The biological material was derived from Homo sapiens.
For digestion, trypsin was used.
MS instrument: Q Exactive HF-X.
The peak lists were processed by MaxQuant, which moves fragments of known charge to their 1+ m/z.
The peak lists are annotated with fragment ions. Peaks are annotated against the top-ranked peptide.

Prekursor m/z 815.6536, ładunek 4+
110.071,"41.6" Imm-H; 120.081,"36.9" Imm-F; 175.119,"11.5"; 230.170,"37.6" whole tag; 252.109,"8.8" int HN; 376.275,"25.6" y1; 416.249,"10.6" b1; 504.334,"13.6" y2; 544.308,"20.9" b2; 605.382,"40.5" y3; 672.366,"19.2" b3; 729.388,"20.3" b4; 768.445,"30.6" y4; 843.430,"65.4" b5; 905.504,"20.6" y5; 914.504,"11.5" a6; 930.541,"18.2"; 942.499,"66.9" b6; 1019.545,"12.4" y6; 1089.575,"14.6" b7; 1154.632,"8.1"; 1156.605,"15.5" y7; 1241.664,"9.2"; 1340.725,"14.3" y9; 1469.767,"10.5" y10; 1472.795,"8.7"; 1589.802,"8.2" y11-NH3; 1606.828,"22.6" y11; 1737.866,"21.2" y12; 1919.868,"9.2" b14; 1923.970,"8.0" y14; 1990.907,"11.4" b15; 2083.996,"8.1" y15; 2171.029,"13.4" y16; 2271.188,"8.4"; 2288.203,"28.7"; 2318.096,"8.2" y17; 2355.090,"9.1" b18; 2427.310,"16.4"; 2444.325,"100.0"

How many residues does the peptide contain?
23 amino acid residues.

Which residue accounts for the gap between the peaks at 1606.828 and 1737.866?
The spacing of 131.038 matches methionine (M), whose residue mass is 131.040.

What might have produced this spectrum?
(tmt)-WQQGNVFSC(cam)SVMHEALHNHYTQK(tmt) [0.99]

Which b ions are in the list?
b1, b2, b3, b4, b5, b6, b7, b14, b15 and b18.

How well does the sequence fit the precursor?
The error is -0.1 ppm, given a calculated m/z of 815.6537.

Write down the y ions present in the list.
y1, y2, y3, y4, y5, y6, y7, y9, y10, y11, y12, y14, y15, y16 and y17.